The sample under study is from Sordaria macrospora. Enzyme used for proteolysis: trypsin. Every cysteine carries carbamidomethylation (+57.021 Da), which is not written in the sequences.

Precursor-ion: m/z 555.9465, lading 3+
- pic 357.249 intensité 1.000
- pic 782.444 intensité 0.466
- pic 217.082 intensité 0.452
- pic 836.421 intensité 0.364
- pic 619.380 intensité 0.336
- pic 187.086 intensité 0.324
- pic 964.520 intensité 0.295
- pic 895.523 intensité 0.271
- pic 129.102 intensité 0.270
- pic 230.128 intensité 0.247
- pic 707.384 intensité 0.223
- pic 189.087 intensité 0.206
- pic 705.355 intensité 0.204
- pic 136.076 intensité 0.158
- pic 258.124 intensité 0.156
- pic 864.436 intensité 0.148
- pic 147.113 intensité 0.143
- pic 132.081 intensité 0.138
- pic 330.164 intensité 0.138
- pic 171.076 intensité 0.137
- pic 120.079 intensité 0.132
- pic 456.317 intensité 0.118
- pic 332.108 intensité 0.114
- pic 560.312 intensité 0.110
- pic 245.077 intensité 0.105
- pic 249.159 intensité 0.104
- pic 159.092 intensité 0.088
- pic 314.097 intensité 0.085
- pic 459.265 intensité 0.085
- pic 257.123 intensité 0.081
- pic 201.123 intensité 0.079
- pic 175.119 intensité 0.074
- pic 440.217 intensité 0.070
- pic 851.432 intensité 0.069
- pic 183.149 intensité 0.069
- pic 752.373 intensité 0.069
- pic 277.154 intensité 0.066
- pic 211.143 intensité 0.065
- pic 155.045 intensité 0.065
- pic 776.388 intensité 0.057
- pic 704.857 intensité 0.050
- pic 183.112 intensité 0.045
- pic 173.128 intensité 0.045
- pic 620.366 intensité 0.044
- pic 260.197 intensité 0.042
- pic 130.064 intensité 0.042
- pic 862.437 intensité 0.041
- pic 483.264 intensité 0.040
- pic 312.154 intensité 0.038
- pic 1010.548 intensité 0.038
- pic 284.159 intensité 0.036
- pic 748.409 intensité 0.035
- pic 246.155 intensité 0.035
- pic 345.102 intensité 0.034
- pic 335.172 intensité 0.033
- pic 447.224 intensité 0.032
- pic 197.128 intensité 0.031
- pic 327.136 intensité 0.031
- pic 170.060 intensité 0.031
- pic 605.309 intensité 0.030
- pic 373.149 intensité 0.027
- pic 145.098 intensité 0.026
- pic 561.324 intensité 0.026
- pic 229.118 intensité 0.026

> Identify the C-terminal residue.
It is arginine (R).

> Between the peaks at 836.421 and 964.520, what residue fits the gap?
Gap: 128.099 | Match: lysine (K) | Residue mass: 128.095

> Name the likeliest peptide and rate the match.
AWDESIKEFTNVAR (prob. 98%)

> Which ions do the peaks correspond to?
120.079: immonium F
159.092: immonium W
175.119: y1
230.128: a2
246.155: y2
258.124: b2
314.097: int DES-H2O
332.108: int DES
373.149: b3
459.265: y4
560.312: y5
704.857: y12^2
707.384: y6
836.421: y7
964.520: y8
Probably mixed in: TDLYYVPLK/2 at m/z 556.30, with y1 147.113, b2 217.082, y2 260.197, b3 330.164, y3 357.249, y4 456.317, y5 619.380, y6 782.444, y7 895.523, y8 1010.548